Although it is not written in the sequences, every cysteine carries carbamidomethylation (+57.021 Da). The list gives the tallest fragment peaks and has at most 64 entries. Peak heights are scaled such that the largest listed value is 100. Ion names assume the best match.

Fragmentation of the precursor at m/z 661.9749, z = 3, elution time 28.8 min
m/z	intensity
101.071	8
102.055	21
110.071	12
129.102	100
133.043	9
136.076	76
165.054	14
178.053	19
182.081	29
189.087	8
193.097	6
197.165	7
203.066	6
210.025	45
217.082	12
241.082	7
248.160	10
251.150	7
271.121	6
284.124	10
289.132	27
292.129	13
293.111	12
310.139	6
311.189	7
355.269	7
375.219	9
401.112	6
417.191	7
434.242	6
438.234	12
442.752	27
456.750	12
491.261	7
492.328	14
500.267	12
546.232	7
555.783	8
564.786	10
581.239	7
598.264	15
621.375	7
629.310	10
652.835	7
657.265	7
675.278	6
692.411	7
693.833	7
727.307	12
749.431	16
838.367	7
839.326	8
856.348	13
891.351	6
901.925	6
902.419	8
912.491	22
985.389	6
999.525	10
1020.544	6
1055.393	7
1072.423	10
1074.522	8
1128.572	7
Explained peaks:
m/z 182.081: y1+ +Y
m/z 310.139: y2+ +Q
m/z 438.234: y3+ +K
m/z 598.264: y4+ +C
m/z 727.307: y5+ +E
m/z 856.348: y6+ +E
m/z 985.389: y7+ +E
m/z 1072.423: y8+ +S
m/z 355.269: b3+ +KII
m/z 492.328: b4+ +H
m/z 621.375: b5+ +E
m/z 311.189: b5++
m/z 692.411: b6+ +A
m/z 749.431: b7+ +G
m/z 375.219: b7++
m/z 912.491: b8+ +Y
m/z 456.750: b8++
m/z 999.525: b9+ +S
m/z 500.267: b9++
m/z 1128.572: b10+ +E
m/z 564.786: b10++
m/z 629.310: b11++ +E
m/z 693.833: b12++ +E
m/z 901.925: b15++ +CKQ
m/z 292.129: y2-H2O+
m/z 293.111: y2-NH3+
m/z 581.239: y4-NH3+
m/z 839.326: y6-NH3+
m/z 1055.393: y8-NH3+
m/z 491.261: b9-H2O++
m/z 555.783: b10-H2O++
m/z 189.087: internal-SE-CO
m/z 217.082: internal-SE
m/z 251.150: internal-IH
m/z 289.132: internal-CK
m/z 417.191: internal-CKQ
m/z 546.232: internal-ECKQ
m/z 101.071: imm. Q
m/z 102.055: imm. E
m/z 110.071: imm. H
m/z 133.043: imm. C(cam)
m/z 136.076: imm. Y
m/z 902.419: b15++ M+1
Best candidate: KIIHEAGYSEEECKQY (0.99)
Modified residues: only the fixed ones | Chemical formula: C86H130N22O30S | Monoisotopic mass: 1982.9044 Da | Error: -0.8 ppm | Backbone bonds with an ion: 13 of 15 | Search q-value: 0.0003 | Taxon: Homo sapiens | Cleavage: one end was not made by the enzyme | Order taken from the database: K1-I3

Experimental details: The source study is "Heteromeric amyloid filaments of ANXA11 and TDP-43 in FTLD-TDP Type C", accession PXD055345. The sample was prepared from Homo sapiens. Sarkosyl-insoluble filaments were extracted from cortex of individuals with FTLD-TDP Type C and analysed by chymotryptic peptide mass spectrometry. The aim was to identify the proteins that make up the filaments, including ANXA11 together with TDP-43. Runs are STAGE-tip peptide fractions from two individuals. Experimental condition: material: prefrontal cortex, sarkosyl-insoluble filament extract; clinical group: FTLD-TDP type C; extract: sarkosyl-insoluble, chymotrypsin digest; fraction: 1. The peptides result from digestion with chymotrypsin. Instrument: Q Exactive Plus; fragmentation: HCD.